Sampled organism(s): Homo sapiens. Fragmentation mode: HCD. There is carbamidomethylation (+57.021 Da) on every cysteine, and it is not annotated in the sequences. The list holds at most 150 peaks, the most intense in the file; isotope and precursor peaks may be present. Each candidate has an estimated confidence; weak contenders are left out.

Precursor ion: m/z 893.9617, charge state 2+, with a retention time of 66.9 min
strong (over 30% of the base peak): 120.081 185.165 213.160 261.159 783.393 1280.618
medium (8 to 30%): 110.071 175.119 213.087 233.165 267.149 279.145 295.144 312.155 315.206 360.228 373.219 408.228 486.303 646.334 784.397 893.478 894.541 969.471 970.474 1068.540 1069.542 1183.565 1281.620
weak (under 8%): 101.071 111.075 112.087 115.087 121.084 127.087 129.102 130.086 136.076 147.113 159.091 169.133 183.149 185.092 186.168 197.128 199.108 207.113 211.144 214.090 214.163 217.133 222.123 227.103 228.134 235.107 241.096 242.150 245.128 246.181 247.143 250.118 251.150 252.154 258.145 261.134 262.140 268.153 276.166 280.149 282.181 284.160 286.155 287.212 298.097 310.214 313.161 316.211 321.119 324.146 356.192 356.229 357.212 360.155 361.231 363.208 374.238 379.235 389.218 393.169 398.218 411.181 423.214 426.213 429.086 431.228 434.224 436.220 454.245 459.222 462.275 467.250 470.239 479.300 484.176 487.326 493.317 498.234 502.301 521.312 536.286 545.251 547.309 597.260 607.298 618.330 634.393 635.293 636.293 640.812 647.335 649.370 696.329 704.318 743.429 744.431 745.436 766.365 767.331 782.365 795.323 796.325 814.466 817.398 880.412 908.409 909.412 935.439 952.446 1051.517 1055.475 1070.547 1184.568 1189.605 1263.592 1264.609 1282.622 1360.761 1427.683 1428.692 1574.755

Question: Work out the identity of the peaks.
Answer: 175.119: y1 +R, 276.166: y2 +T, 373.219: y3 +P, 486.303: y4 +L, 646.334: y5 +C, 783.393: y6 +H, 969.471: y7 +W, 1068.540: y8 +V, 1183.565: y9 +D, 1280.618: y10 +P, 640.812: y10^2, 1427.683: y11 +F, 1574.755: y12 +F, 213.160: b2 +VL, 360.228: b3 +F, 356.192: y3-17, 766.365: y6-17, 952.446: y7-17, 1051.517: y8-17, 1263.592: y10-17, 185.165: a2, 183.149: int LP-28, 185.092: int PD-28, 199.108: int PT, 211.144: int LP, 213.087: int PD, 217.133: int FP-28, 233.165: int LF-28, 245.128: int FP, 261.159: int LF, 267.149: int FF-28, 286.155: int VW, 295.144: int FF, 298.097: int HC, 312.155: int PDV, 324.146: int WH, 360.155: int FPD, 408.228: int LFF, 411.181: int HCL, 423.214: int VWH, 459.222: int FPDV, 484.176: int WHC, 498.234: int PDVW, 597.260: int WHCL, 635.293: int PDVWH, 795.323: int PDVWHC, 110.071: imm. H, 112.087: imm. R-17, 120.081: imm. F, 159.091: imm. W, 111.075: imm. H+i, 121.084: imm. F+i, 186.168: a2+i, 214.090: int PD+i, 214.163: b2+i, 268.153: int FF-28+i, 313.161: int PDV+i, 361.231: b3+i, 636.293: int PDVWH+i, 647.335: y5+i, 784.397: y6+i, 796.325: int PDVWHC+i, 970.474: y7+i, 1069.542: y8+i, 1070.547: y8+2i, 1184.568: y9+i, 1281.620: y10+i, 1282.622: y10+2i, 1428.692: y11+i

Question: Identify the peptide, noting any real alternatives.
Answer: VLFFPDVWHCLPTR (confident, 99%)

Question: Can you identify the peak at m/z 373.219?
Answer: For m/z 373.219, the assignment is y3: the last 3 residues (PTR), charge 1+.

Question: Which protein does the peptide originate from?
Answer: Cell division cycle and apoptosis regulator protein 1 (CCAR1, Q8IX12), residues 570 to 583.

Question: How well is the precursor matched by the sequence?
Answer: Calculated m/z: 893.9585; error: +3.6 ppm.

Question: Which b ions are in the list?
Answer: b2 and b3.